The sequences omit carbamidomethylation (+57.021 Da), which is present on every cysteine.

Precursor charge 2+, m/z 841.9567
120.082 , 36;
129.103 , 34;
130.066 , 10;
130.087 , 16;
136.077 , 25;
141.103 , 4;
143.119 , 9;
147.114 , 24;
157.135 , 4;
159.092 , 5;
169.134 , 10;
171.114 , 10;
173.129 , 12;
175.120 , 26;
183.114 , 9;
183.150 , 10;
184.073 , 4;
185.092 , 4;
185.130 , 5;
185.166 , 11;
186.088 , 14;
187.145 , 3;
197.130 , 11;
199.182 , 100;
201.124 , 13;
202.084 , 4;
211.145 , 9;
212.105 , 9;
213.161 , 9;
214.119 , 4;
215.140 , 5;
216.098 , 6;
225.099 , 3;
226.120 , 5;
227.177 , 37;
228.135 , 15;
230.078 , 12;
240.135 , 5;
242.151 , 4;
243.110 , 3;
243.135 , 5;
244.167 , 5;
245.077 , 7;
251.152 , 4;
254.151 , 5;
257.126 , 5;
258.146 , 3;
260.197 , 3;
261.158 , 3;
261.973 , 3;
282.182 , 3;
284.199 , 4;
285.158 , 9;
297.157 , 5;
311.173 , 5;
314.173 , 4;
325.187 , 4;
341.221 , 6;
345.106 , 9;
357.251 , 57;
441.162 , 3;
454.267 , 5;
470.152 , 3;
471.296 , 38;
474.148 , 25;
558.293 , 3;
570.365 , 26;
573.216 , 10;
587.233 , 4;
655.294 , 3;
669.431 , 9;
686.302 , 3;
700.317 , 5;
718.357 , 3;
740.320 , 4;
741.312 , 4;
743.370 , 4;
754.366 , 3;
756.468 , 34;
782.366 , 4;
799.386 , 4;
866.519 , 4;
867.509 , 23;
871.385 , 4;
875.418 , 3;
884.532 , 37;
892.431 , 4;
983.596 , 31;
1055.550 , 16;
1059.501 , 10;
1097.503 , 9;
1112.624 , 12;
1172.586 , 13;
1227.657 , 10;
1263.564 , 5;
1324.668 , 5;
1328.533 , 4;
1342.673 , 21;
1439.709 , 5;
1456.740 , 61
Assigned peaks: y1+ = 147.114 | y2+ = 260.197 | y3+ = 357.251 | y4+ = 471.296 | y5+ = 570.365 | y6+ = 669.431 | y7+ = 756.468 | y8+ = 884.532 | y9+ = 983.596 | y10+ = 1112.624 | y11+ = 1227.657 | y12+ = 1342.673 | y13+ = 1456.740 | b2+ = 227.177 | b3+ = 341.221 | b6+ = 700.317 | b7+ = 799.386 | y1-H2O+ = 129.103 | y1-NH3+ = 130.087 | y4-NH3+ = 454.267 | y8-H2O+ = 866.519 | y8-NH3+ = 867.509 | y12-H2O+ = 1324.668 | y13-NH3+ = 1439.709 | b7-NH3+ = 782.366 | a2+ = 199.182 | int(PI-CO) = 183.150 | int(NS[Formyl]-CO) = 202.084 | int(PI) = 211.145 | int(NP) = 212.105 | int(VN) = 214.119 | int(QS) = 216.098 | int(IN) = 228.135 | int(NS[Formyl]) = 230.078 | int(DE) = 245.077 | int(VNP) = 311.173 | int(NPI) = 325.187 | int(NS[Formyl]D) = 345.106 | int(NS[Formyl]DE) = 474.148
Best candidate: IINS[Formyl]DEVQSVVNPIK
Confidence: 90%
Mods: formylation on S4
Theoretical neutral mass: 1681.8887 Da
Mass error: +6.0 ppm
Explained intensity: 62%
Measured neutral mass: 1681.899 Da
Order not fixed by the main ion series: none

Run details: Derived from Arabidopsis thaliana. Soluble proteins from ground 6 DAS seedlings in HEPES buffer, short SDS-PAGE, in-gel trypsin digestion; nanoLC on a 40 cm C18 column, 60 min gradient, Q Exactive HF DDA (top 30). Conditions of this sample: strain: Col-0; genotype: wild type; material: seedlings (cotyledons); treatment: lincomycin; time: 6 days after sowing; extract: soluble protein fraction. The protein sample was treated with trypsin for digestion.